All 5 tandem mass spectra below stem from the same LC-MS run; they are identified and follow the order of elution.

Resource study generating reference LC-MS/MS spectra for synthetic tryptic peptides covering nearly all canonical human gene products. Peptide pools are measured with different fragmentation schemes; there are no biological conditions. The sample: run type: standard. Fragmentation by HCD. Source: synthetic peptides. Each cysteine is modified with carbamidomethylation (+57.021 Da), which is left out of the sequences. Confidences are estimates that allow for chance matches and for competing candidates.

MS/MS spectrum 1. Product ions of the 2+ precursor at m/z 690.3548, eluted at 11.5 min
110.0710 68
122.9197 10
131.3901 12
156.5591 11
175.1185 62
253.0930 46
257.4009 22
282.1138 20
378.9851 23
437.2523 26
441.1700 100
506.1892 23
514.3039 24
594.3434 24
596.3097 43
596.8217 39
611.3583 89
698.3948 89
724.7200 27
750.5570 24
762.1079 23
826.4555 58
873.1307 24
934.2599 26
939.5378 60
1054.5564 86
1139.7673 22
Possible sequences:
  STHDLQSPPNKR (firm)
Labelled peaks: H immonium 110.0710 | y1 175.1185 | internal HD 253.0930 | b4 441.1700 | y4 514.3039 | y5-NH3 594.3434 | y10++ 596.3097 | y5 611.3583 | y6 698.3948 | y7 826.4555 | y8 939.5378 | y9 1054.5564

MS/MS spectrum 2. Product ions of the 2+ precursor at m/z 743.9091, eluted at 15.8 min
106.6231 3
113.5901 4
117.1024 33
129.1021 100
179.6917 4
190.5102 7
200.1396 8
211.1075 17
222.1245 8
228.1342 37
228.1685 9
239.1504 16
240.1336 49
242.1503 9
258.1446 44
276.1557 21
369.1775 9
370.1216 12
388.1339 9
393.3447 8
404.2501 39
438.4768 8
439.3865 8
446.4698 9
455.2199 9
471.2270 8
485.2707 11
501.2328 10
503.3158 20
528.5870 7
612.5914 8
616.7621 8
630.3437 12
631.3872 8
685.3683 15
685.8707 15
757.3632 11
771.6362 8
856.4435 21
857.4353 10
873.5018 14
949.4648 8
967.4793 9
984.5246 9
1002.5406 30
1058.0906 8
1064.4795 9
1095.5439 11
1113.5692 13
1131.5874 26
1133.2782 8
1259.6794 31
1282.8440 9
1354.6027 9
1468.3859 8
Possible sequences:
  VQKEEELQVKEK (firm)
Labelled peaks: y1-H2O 129.1021 | a2 200.1396 | b2-NH3 211.1075 | b2 228.1342 | internal VK 228.1685 | internal LQ 242.1503 | y2-H2O 258.1446 | y2 276.1557 | internal EEE-H2O 370.1216 | internal EEE 388.1339 | y3 404.2501 | b4 485.2707 | y4 503.3158 | y10++ 630.3437 | y11-H2O++ 685.3683 | y11-H2O++ isotope 685.8707 | b7 856.4435 | y7 873.5018 | b8-NH3 967.4793 | y8-H2O 984.5246 | y8 1002.5406 | y9-H2O 1113.5692 | y9 1131.5874 | y10 1259.6794

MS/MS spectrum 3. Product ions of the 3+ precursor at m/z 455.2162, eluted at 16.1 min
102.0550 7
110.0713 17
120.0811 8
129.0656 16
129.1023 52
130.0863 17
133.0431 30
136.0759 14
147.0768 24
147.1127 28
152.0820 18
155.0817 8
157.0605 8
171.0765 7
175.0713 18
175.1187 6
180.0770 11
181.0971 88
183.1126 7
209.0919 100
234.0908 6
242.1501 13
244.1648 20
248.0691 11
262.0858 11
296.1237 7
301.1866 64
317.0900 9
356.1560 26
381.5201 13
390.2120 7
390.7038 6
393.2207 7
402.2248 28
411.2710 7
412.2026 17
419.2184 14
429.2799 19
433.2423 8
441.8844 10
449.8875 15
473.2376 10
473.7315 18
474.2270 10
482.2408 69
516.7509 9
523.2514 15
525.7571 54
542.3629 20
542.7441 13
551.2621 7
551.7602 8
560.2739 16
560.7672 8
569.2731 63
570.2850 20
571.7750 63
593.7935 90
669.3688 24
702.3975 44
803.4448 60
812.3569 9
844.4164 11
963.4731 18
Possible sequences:
  EPSSCTCLKGPK (firm)
Labelled peaks: a1 102.0550 | y1-H2O 129.1023 | y1-NH3 130.0863 | C(cam) immonium 133.0431 | internal SS-CO 147.0768 | y1 147.1127 | internal GP 155.0817 | internal SS-H2O 157.0605 | internal SS 175.0713 | b2-H2O 209.0919 | internal CT-CO 234.0908 | y2 244.1648 | internal SC 248.0691 | internal CT 262.0858 | b3-H2O 296.1237 | y3 301.1866 | y7-H2O++ 393.2207 | y7++ 402.2248 | y4-H2O 411.2710 | y11+++ 412.2026 | y4 429.2799 | y8-H2O++ 473.2376 | y8-NH3++ 473.7315 | y8++ 482.2408 | y9-H2O++ 516.7509 | y9++ 525.7571 | y5 542.3629 | y10++ 569.2731 | y6 702.3975 | y7 803.4448 | y8 963.4731

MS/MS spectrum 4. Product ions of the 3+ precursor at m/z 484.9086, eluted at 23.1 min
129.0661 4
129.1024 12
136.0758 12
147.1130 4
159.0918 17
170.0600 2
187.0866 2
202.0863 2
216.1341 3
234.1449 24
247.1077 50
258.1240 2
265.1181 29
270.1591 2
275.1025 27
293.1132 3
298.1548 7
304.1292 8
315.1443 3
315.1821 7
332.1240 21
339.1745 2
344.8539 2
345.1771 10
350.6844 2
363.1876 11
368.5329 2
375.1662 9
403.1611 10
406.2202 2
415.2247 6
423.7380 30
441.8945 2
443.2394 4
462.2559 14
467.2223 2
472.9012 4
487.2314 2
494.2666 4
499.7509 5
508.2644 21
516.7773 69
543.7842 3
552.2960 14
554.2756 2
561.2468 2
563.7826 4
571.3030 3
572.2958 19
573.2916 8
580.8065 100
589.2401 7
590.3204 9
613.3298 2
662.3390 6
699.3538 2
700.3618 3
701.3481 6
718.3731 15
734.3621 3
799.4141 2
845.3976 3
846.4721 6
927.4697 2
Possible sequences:
  EYGAWKQQVESK (firm)
Labelled peaks: internal GA 129.0661 | y1-H2O 129.1024 | Y immonium 136.0758 | y1 147.1130 | W immonium 159.0918 | y2-H2O 216.1341 | y2 234.1449 | internal AW 258.1240 | a2 265.1181 | b2-H2O 275.1025 | b2 293.1132 | internal GAW 315.1443 | internal WK 315.1821 | b3-H2O 332.1240 | y3-H2O 345.1771 | y6-H2O++ 350.6844 | y3 363.1876 | y9+++ 368.5329 | b4-H2O 403.1611 | y7-NH3++ 415.2247 | y7++ 423.7380 | y11+++ 441.8945 | internal WKQ 443.2394 | y4 462.2559 | b8-H2O++ 487.2314 | y8-NH3++ 508.2644 | y8++ 516.7773 | y9-NH3++ 543.7842 | y9++ 552.2960 | internal WKQQ 571.3030 | y5-NH3 573.2916 | y10++ 580.8065 | b5-H2O 589.2401 | y5 590.3204 | y11++ 662.3390 | y6-H2O 700.3618 | y6-NH3 701.3481 | y6 718.3731 | b7-H2O 845.3976 | y7 846.4721

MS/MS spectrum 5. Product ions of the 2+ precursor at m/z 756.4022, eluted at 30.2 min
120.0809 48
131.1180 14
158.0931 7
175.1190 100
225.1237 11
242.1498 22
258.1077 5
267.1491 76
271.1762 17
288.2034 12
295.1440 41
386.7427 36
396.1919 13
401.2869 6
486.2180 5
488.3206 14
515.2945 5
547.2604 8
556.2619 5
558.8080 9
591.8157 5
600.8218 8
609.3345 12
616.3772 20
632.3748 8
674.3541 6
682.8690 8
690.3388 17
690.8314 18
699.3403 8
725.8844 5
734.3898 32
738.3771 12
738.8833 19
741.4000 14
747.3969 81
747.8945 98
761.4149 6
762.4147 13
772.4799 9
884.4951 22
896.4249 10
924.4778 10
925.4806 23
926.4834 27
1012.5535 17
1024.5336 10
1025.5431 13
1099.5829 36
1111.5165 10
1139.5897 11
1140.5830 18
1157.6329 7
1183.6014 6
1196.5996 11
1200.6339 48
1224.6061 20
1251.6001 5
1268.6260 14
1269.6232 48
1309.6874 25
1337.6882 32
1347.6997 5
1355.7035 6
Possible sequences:
  FFTSQERQSIIR (firm)
Labelled peaks: F immonium 120.0809 | y1-NH3 158.0931 | y1 175.1190 | internal QE 258.1077 | a2 267.1491 | y2-NH3 271.1762 | y2 288.2034 | b2 295.1440 | y6++ 386.7427 | b3 396.1919 | y3 401.2869 | y4 488.3206 | y8++ 515.2945 | b9-H2O++ 547.2604 | b9++ 556.2619 | y9++ 558.8080 | y10-NH3++ 600.8218 | y10++ 609.3345 | y5 616.3772 | y11-NH3++ 674.3541 | y11++ 682.8690 | p-H2O++ 747.3969 | p-NH3++ 747.8945 | y6 772.4799 | y7-NH3 884.4951 | b7 896.4249 | y8-NH3 1012.5535 | y9-NH3 1099.5829 | b9 1111.5165 | a10 1196.5996 | y10-NH3 1200.6339 | b10 1224.6061 | a11 1309.6874 | b11 1337.6882 | y11-NH3 1347.6997
Probable second peptide in the scan: IQEDVYETLKDR (2+), giving b2 242.1498 | b4 486.2180 | y5 632.3748 | y6 761.4149 | y7 924.4778